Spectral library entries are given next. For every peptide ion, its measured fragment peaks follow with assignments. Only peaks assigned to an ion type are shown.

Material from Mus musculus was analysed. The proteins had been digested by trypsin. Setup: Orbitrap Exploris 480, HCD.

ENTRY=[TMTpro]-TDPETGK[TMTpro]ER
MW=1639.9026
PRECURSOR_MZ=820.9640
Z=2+
peak | mass/charge | height % | ion
--- | --- | --- | ---
1 | 175.1200 | 9 | y1
2 | 378.2700 | 2 | a1
3 | 406.2642 | 4 | b1
4 | 521.2922 | 34 | b2
5 | 560.8208 | 32 | y7 2+
6 | 793.4886 | 3 | y4
7 | 812.4507 | 8 | prec-NH3 2+
8 | 817.4786 | 3 | PETGK[TMTpro] internal
9 | 894.5400 | 11 | y5
10 | 1102.6233 | 4 | y7-H2O
11 | 1103.6050 | 8 | y7-NH3
12 | 1120.6353 | 100 | y7
13 | 1235.6598 | 4 | y8
Assignment confidence: fairly high, 95%

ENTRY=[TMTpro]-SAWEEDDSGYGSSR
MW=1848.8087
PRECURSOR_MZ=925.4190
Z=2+
peak | mass/charge | height % | ion
--- | --- | --- | ---
1 | 136.0765 | 12 | imm. Y
2 | 158.0936 | 8 | y1-NH3
3 | 175.1203 | 15 | y1
4 | 245.1267 | 6 | y2-NH3
5 | 305.2165 | 19 | intact tag
6 | 349.1859 | 7 | y3
7 | 392.2491 | 24 | b1
8 | 463.2872 | 15 | b2
9 | 552.2438 | 7 | y5-NH3
10 | 569.2705 | 8 | y5
11 | 626.2952 | 7 | y6
12 | 649.3668 | 9 | b3
13 | 695.3169 | 8 | y7-H2O
14 | 713.3263 | 100 | y7
15 | 778.4127 | 12 | b4
16 | 810.3464 | 8 | y8-H2O
17 | 828.3539 | 50 | y8
18 | 916.4114 | 7 | prec-H2O 2+
19 | 943.3776 | 11 | y9
20 | 1072.4250 | 19 | y10
21 | 1137.5117 | 12 | b7
22 | 1201.4678 | 10 | y11
23 | 1387.5522 | 10 | y12
24 | 1458.5979 | 8 | y13
25 | 1459.5891 | 8 | y13 isotope
Assignment confidence: high, 99%

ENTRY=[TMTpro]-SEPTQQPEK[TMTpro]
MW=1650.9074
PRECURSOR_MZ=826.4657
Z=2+
peak | mass/charge | height % | ion
--- | --- | --- | ---
1 | 305.2155 | 12 | intact tag
2 | 309.1571 | 2 | PTQ-H2O internal
3 | 327.1678 | 3 | PTQ internal
4 | 364.2531 | 3 | a1
5 | 392.2482 | 19 | b1
6 | 451.3221 | 26 | y1
7 | 455.2266 | 6 | PTQQ internal
8 | 493.2961 | 13 | a2
9 | 503.2808 | 5 | b2-H2O
10 | 521.2915 | 50 | b2
11 | 580.3652 | 4 | y2
12 | 618.3440 | 4 | b3
13 | 677.4184 | 100 | y3
14 | 691.3986 | 4 | a4
15 | 701.3818 | 3 | b4-H2O
16 | 719.3931 | 9 | b4
17 | 787.4677 | 8 | y4-H2O
18 | 788.4504 | 13 | y4-NH3
19 | 805.4766 | 10 | y4
20 | 817.4606 | 4 | prec-H2O 2+
21 | 817.9548 | 5 | prec-NH3 2+
22 | 819.4571 | 7 | a5
23 | 829.4421 | 6 | b5-H2O
24 | 847.4520 | 25 | b5
25 | 916.5098 | 5 | y5-NH3
26 | 933.5394 | 5 | y5
27 | 947.5165 | 10 | a6
28 | 957.5008 | 3 | b6-H2O
29 | 975.5116 | 41 | b6
30 | 1113.6266 | 3 | y7-H2O
31 | 1114.6134 | 2 | y7-NH3
32 | 1131.6385 | 24 | y7
33 | 1201.6067 | 5 | b8
34 | 1242.6702 | 2 | y8-H2O
35 | 1260.6827 | 2 | y8
Assignment confidence: high, 99%

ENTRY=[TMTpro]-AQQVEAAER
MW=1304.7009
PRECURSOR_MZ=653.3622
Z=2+
peak | mass/charge | height % | ion
--- | --- | --- | ---
1 | 158.0934 | 14 | y1-NH3
2 | 175.1200 | 100 | y1
3 | 287.1371 | 12 | y2-NH3
4 | 304.1632 | 11 | y2
5 | 305.2163 | 9 | intact tag
6 | 348.2585 | 5 | a1
7 | 358.1744 | 9 | y3-NH3
8 | 375.2006 | 9 | y3
9 | 376.2534 | 29 | b1
10 | 446.2386 | 68 | y4
11 | 504.3132 | 22 | b2
12 | 575.2825 | 16 | y5
13 | 632.3733 | 55 | b3
14 | 644.8488 | 9 | prec-NH3 2+
15 | 674.3518 | 14 | y6
16 | 703.4452 | 6 | a4
17 | 731.4419 | 26 | b4
18 | 784.4003 | 4 | y7-H2O
19 | 785.3842 | 5 | y7-NH3
20 | 802.4104 | 11 | y7
21 | 860.4849 | 28 | b5
22 | 913.4442 | 6 | y8-NH3
23 | 930.4677 | 24 | y8
24 | 931.5250 | 16 | b6
25 | 1002.5643 | 6 | b7
26 | 1131.6067 | 5 | b8
Assignment confidence: high, 99%

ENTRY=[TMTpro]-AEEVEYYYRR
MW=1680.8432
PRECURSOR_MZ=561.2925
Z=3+
peak | mass/charge | height % | ion
--- | --- | --- | ---
1 | 136.0764 | 73 | imm. Y
2 | 158.0931 | 8 | y1-NH3
3 | 175.1198 | 100 | y1
4 | 305.2159 | 10 | intact tag
5 | 376.2536 | 19 | b1
6 | 410.7112 | 28 | y5 2+
7 | 477.2591 | 20 | y3-NH3
8 | 505.2974 | 31 | b2
9 | 524.7669 | 27 | y7 2+
10 | 589.2885 | 7 | y8 2+
11 | 606.3456 | 15 | a3
12 | 634.3405 | 77 | b3
13 | 640.3228 | 27 | y4-NH3
14 | 657.3477 | 10 | y4
15 | 733.4077 | 22 | b4
16 | 803.3869 | 23 | y5-NH3
17 | 820.4146 | 14 | y5
18 | 862.4532 | 18 | b5
19 | 932.4312 | 32 | y6-NH3
20 | 949.4581 | 10 | y6
21 | 1031.5013 | 18 | y7-NH3
22 | 1048.5258 | 8 | y7
23 | 1160.5466 | 15 | y8-NH3
24 | 1289.5903 | 16 | y9-NH3
Assignment confidence: high, 99%

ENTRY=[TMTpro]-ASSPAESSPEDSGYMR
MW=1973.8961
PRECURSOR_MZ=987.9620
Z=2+
peak | mass/charge | height % | ion
--- | --- | --- | ---
1 | 175.1200 | 26 | y1
2 | 289.1348 | 6 | y2-NH3
3 | 305.2163 | 14 | intact tag
4 | 306.1614 | 6 | y2
5 | 348.2587 | 10 | a1
6 | 376.2540 | 17 | b1
7 | 463.2863 | 12 | b2
8 | 522.3245 | 9 | a3
9 | 550.3193 | 21 | b3
10 | 613.2798 | 100 | y5
11 | 718.4101 | 8 | b5
12 | 728.3071 | 12 | y6
13 | 819.4599 | 5 | a6
14 | 847.4536 | 10 | b6
15 | 934.4863 | 9 | b7
16 | 954.4052 | 17 | y8
17 | 979.4576 | 6 | prec-NH3 2+
18 | 1021.5175 | 9 | b8
19 | 1023.4197 | 5 | y9-H2O
20 | 1128.4707 | 21 | y10
21 | 1257.5156 | 9 | y11
22 | 1362.6499 | 6 | b11
23 | 1425.6034 | 36 | y13
24 | 1512.6365 | 12 | y14
25 | 1599.6722 | 13 | y15
Assignment confidence: high, 99%